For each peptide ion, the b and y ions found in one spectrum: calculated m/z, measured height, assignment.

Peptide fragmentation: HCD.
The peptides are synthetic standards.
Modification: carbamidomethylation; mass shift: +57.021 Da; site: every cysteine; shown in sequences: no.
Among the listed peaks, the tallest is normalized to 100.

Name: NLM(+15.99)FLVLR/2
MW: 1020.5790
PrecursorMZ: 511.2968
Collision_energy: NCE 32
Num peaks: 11
175.119 15 y1
228.134 18 b2
288.203 14 y2
375.170 16 b3
387.271 28 y3
397.733 4 y6++
454.275 3 y7++
500.355 37 y4
522.238 2 b4
647.424 100 y5
794.459 52 y6

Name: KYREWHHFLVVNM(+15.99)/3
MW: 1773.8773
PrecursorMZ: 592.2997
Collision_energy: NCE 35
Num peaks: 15
166.053 65 y1
280.096 27 y2
379.165 2 y3
448.267 2 b3
450.727 4 b6++
519.257 50 b7++
577.309 3 b4
592.791 100 b8++
649.333 91 b9++
698.867 67 b10++
748.401 15 b11++
763.389 4 b5
805.423 6 b12++
900.448 16 b6
1037.506 5 b7

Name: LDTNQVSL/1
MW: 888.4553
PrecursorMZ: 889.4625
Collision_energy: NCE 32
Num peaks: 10
219.134 12 y2
229.118 33 b2
318.202 3 y3
330.166 21 b3
444.209 47 b4
446.261 5 y4
560.304 7 y5
572.267 100 b5
671.336 39 b6
758.368 5 b7

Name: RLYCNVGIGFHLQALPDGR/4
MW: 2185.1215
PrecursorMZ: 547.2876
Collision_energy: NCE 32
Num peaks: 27
175.119 12 y1
217.132 5 b3++
232.140 57 y2
270.192 10 b2
297.147 6 b4++
354.168 4 b5++
403.703 6 b6++
433.256 36 b3
444.220 48 y4
503.775 15 y9++
557.304 17 y5
577.309 5 y10++
593.286 26 b4
605.820 31 y11++
628.341 21 y6
662.362 15 y12++
690.873 86 y13++
707.329 100 b5
715.872 4 b12++
740.407 7 y14++
756.400 31 y7
806.398 7 b6
815.420 5 b14++
863.419 15 b7
869.484 35 y8
1006.543 15 y9
1210.633 4 y11

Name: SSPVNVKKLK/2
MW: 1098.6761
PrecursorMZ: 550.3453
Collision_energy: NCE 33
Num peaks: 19
147.113 14 y1
175.071 12 b2
260.197 9 y2
272.124 2 b3
365.253 3 y6++
371.193 2 b4
388.292 10 y3
414.787 6 y7++
463.313 100 y8++
485.235 1 b5
506.829 11 y9++
516.387 12 y4
584.304 1 b6
615.455 8 y5
729.498 43 y6
828.567 18 y7
840.494 2 b8
925.619 25 y8
953.578 3 b9

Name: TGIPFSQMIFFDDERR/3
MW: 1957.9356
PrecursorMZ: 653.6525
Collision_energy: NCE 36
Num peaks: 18
159.076 18 b2
166.114 2 y2++
175.119 30 y1
230.635 3 y3++
272.160 6 b3
288.148 4 y4++
331.220 11 y2
460.263 8 y3
492.730 4 y7++
549.272 7 y8++
575.290 12 y4
614.793 7 y9++
678.822 10 y10++
722.338 67 y11++
795.872 53 y12++
837.385 4 y6
844.398 100 y13++
984.453 8 y7

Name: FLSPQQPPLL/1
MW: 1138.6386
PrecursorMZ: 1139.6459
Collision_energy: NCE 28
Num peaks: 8
342.239 6 y3
439.292 100 y4
567.350 3 y5
701.362 15 b6
792.461 17 y7
798.414 4 b7
879.493 3 y8
1008.551 3 b9

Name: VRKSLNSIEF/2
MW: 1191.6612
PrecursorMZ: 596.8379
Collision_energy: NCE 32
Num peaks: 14
166.086 100 y1
256.177 19 b2
295.129 31 y2
349.719 16 b6++
393.235 62 b7++
408.213 3 y3
449.777 62 b8++
471.304 12 b4
514.298 69 b9++
584.388 25 b5
698.431 53 b6
785.463 62 b7
898.547 84 b8
1027.589 34 b9

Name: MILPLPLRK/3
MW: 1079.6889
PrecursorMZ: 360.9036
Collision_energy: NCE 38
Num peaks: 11
147.113 2 y1
245.132 26 b2
257.179 9 y4++
303.214 6 y2
358.216 8 b3
362.247 1 y6++
416.298 13 y3
455.269 2 b4
513.351 100 y4
626.435 15 y5
723.488 24 y6

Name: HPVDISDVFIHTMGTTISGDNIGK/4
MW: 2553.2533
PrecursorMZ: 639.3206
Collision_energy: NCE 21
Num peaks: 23
204.134 3 y2
235.119 4 b2
345.674 26 y7++
402.217 12 y8++
432.217 3 b8++
546.288 2 y5
603.310 36 y6
630.822 26 b11++
651.324 19 b18+++
690.342 100 y7
746.866 5 b13++
764.357 6 b7
775.377 5 b14++
784.383 3 b22+++
803.426 9 y8
825.901 14 b15++
846.425 5 y16++
863.426 3 b8
876.425 65 b16++
904.473 2 y9
932.967 11 b17++
1111.044 2 y21++
1119.528 2 b21++

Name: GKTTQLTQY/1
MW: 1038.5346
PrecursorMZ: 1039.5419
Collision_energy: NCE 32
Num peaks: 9
186.124 31 b2
287.171 19 b3
310.140 16 y2
388.219 32 b4
411.187 15 y3
516.278 65 b5
629.362 100 b6
730.409 42 b7
858.468 64 b8

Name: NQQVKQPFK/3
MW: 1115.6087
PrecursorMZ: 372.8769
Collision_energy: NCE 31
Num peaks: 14
147.113 43 y1
196.121 22 y3++
243.109 8 b2
260.150 1 y4++
294.181 43 y2
324.197 11 y5++
371.167 6 b3
373.732 15 y6++
391.234 100 y3
437.761 2 y7++
470.236 2 b4
519.293 6 y4
647.388 10 y5
746.456 4 y6

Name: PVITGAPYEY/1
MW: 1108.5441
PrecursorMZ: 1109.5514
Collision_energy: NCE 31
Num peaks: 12
197.128 62 b2
310.213 38 b3
311.124 12 y2
411.260 16 b4
468.282 27 b5
474.187 9 y3
539.319 49 b6
571.240 100 y4
636.372 4 b7
642.277 13 y5
799.435 5 b8
928.477 5 b9

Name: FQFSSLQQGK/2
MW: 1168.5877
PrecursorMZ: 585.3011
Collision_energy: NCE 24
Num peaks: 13
204.134 6 y2
276.134 100 b2
332.193 7 y3
423.203 11 b3
447.738 2 y8++
460.251 6 y4
510.235 2 b4
511.767 6 y9++
573.336 5 y5
660.367 9 y6
747.400 28 y7
894.468 85 y8
1022.527 1 y9